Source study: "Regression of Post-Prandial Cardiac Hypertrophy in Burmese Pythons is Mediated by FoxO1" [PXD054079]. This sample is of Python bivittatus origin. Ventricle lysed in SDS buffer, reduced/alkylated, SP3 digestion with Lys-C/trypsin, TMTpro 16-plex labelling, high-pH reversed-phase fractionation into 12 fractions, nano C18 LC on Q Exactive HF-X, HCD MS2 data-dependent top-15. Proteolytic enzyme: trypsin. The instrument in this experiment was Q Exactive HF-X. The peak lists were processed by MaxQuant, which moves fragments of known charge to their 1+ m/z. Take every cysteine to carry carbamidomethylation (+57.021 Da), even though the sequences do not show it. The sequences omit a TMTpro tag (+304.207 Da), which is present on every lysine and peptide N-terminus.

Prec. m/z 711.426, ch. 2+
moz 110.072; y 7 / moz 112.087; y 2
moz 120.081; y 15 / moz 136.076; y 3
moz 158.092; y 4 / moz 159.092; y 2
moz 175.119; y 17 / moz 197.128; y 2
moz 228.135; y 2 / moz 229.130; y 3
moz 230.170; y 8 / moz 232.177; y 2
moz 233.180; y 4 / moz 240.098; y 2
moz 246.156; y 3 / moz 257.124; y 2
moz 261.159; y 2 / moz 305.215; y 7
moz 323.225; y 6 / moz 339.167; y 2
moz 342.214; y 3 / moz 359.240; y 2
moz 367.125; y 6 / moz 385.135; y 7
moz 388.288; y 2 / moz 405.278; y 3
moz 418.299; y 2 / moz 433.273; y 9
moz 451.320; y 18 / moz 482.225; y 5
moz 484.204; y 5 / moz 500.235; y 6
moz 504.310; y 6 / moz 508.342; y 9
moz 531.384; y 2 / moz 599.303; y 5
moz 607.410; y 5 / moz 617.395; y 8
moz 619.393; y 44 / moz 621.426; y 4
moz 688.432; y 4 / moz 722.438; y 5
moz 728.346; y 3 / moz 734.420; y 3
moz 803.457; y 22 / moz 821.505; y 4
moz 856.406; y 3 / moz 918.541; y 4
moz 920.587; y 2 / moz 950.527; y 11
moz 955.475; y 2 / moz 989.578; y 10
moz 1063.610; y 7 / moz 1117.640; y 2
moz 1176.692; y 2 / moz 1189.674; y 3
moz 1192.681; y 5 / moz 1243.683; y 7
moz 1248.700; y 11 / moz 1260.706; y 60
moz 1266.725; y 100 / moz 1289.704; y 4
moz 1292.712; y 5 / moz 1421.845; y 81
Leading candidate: QALADFLLAR, near certain
Modifications: only the fixed ones | Elemental formula: C59[13C]7H109N15[15N]2O17 | Theoretical neutral mass: 1420.8363 Da | Cleavages seen: 9 of 9 | Protein match: Conserved oligomeric Golgi complex subunit 1 (COG1, A0A9F5J109) | Residues: 230-239 | Protein's organism: Python bivittatus | Neutral mass: 1420.837 Da
Ion assignments:
moz 110.072; y 7; annotation n/a / moz 112.087; y 2; annotation Imm-R-NH3
moz 120.081; y 15; annotation Imm-F / moz 136.076; y 3; annotation n/a
moz 158.092; y 4; annotation y1-NH3 / moz 159.092; y 2; annotation n/a
moz 175.119; y 17; annotation y1 / moz 197.128; y 2; annotation n/a
moz 228.135; y 2; annotation n/a / moz 229.130; y 3; annotation y2-NH3
moz 230.170; y 8; annotation n/a / moz 232.177; y 2; annotation n/a
moz 233.180; y 4; annotation n/a / moz 240.098; y 2; annotation n/a
moz 246.156; y 3; annotation y2 / moz 257.124; y 2; annotation n/a
moz 261.159; y 2; annotation n/a / moz 305.215; y 7; annotation intact tag
moz 323.225; y 6; annotation n/a / moz 339.167; y 2; annotation n/a
moz 342.214; y 3; annotation y3-NH3 / moz 359.240; y 2; annotation y3
moz 367.125; y 6; annotation n/a / moz 385.135; y 7; annotation n/a
moz 388.288; y 2; annotation n/a / moz 405.278; y 3; annotation a1
moz 418.299; y 2; annotation n/a / moz 433.273; y 9; annotation b1
moz 451.320; y 18; annotation n/a / moz 482.225; y 5; annotation n/a
moz 484.204; y 5; annotation n/a / moz 500.235; y 6; annotation n/a
moz 504.310; y 6; annotation b2 / moz 508.342; y 9; annotation n/a
moz 531.384; y 2; annotation n/a / moz 599.303; y 5; annotation n/a
moz 607.410; y 5; annotation n/a / moz 617.395; y 8; annotation b3
moz 619.393; y 44; annotation y5 / moz 621.426; y 4; annotation n/a
moz 688.432; y 4; annotation b4 / moz 722.438; y 5; annotation n/a
moz 728.346; y 3; annotation n/a / moz 734.420; y 3; annotation y6
moz 803.457; y 22; annotation b5 / moz 821.505; y 4; annotation n/a
moz 856.406; y 3; annotation n/a / moz 918.541; y 4; annotation y8
moz 920.587; y 2; annotation n/a / moz 950.527; y 11; annotation b6
moz 955.475; y 2; annotation n/a / moz 989.578; y 10; annotation y9
moz 1063.610; y 7; annotation b7 / moz 1117.640; y 2; annotation n/a
moz 1176.692; y 2; annotation b8 / moz 1189.674; y 3; annotation n/a
moz 1192.681; y 5; annotation n/a / moz 1243.683; y 7; annotation n/a
moz 1248.700; y 11; annotation n/a / moz 1260.706; y 60; annotation n/a
moz 1266.725; y 100; annotation n/a / moz 1289.704; y 4; annotation n/a
moz 1292.712; y 5; annotation n/a / moz 1421.845; y 81; annotation precursor